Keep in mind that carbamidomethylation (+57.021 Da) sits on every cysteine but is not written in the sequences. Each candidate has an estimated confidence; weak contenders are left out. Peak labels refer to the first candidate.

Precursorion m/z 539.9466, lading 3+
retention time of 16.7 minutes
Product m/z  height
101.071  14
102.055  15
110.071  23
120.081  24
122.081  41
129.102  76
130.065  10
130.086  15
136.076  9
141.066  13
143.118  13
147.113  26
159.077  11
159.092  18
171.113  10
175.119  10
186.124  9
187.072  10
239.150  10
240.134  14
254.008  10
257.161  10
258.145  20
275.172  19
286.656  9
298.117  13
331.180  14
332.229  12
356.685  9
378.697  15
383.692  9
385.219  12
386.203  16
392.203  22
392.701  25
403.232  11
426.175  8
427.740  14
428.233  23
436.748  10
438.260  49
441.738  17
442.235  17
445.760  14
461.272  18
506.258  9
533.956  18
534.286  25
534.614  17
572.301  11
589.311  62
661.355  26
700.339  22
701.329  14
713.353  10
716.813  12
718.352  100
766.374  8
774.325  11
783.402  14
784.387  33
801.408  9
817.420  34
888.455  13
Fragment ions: [(147.113, "y1 +K"), (275.172, "y2 +Q"), (403.232, "y3 +Q"), (589.311, "y4 +W"), (718.352, "y5 +E"), (817.420, "y6 +V"), (888.455, "y7 +A"), (257.161, "b2 +QK"), (801.408, "b7"), (129.102, "y1-H2O"), (130.086, "y1-NH3"), (258.145, "y2-NH3"), (385.219, "y3-H2O"), (386.203, "y3-NH3"), (700.339, "y5-H2O"), (701.329, "y5-NH3"), (239.150, "b2-H2O"), (240.134, "b2-NH3"), (120.081, "b2-H2O^2"), (713.353, "b6-NH3"), (356.685, "b6-H2O^2"), (783.402, "b7-H2O"), (784.387, "b7-NH3"), (392.203, "b7-H2O^2"), (441.738, "b8-H2O^2"), (442.235, "b8-NH3^2"), (506.258, "b9-H2O^2"), (101.071, "a1"), (143.118, "internal AV-CO"), (171.113, "internal AV"), (102.055, "imm(E)"), (159.092, "imm(W)")]
Best hit: QKKESEAVEWQQK, probability 99%
Mass error: +1.3 ppm
Protein match: Moesin (MSN, P26038)
Location: 436-448
Taxon: Homo sapiens

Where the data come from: Material from Homo sapiens was analysed. Experimental condition: run type: fraction series; material: ureter tissue; clinical group: healthy; extract: whole tissue protein extract, OFFGel isoelectric focusing prefractionation, tryptic digest; method: Q Exactive, 120 min reversed-phase gradient, DDA; fraction: OFFGel fraction 6. The proteins had been digested by trypsin. Note that fragmentation was by HCD.